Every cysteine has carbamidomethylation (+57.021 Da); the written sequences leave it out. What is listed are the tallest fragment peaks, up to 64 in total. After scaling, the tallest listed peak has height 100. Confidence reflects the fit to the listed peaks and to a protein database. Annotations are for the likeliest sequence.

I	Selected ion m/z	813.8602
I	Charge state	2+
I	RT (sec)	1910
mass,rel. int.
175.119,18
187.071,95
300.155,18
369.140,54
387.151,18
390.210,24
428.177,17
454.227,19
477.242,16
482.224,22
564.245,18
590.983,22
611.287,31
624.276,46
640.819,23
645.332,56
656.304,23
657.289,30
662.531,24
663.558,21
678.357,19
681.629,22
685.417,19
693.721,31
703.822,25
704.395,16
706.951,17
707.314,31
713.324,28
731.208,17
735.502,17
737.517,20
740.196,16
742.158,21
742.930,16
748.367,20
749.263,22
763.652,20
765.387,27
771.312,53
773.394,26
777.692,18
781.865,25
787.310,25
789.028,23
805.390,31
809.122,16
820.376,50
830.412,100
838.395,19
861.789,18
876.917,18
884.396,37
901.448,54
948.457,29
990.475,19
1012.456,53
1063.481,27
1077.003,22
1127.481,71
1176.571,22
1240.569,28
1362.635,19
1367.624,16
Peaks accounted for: 175.119 (y1); 390.210 (y3); 477.242 (y4); 624.276 (y5); 771.312 (y6); 884.396 (y7); 1012.456 (y8); 1127.481 (y9); 564.245 (y9++); 1240.569 (y10); 387.151 (b4); 707.314 (y6-CH4SO); 948.457 (y8-CH4SO); 1063.481 (y9-CH4SO); 1176.571 (y10-CH4SO); 1362.635 (y12-CH4SO); 369.140 (b4-H2O); 482.224 (b5-H2O); 838.395 (b8-H2O); 781.865 (precursor-CH4SO++); 300.155 (internal-GEL)
Match: EAGELDQLM(ox)M(ox)SSQR
How sure: firm
Also possible: none
Mods: oxidation on M9 and oxidation on M10
Chemical formula: C63H107N19O27S2
Share of listed intensity explained: 36%
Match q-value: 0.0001
Neutral mass: 1625.706 Da
Order taken from the database: E1-E4, S12-Q13

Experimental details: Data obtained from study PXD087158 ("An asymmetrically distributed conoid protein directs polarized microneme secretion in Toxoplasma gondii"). Origin (species): Toxoplasma gondii ME49. Recorded for this sample: extract: streptavidin enrichment of biotinylated proteins, in-gel tryptic digest. The digestion used trypsin.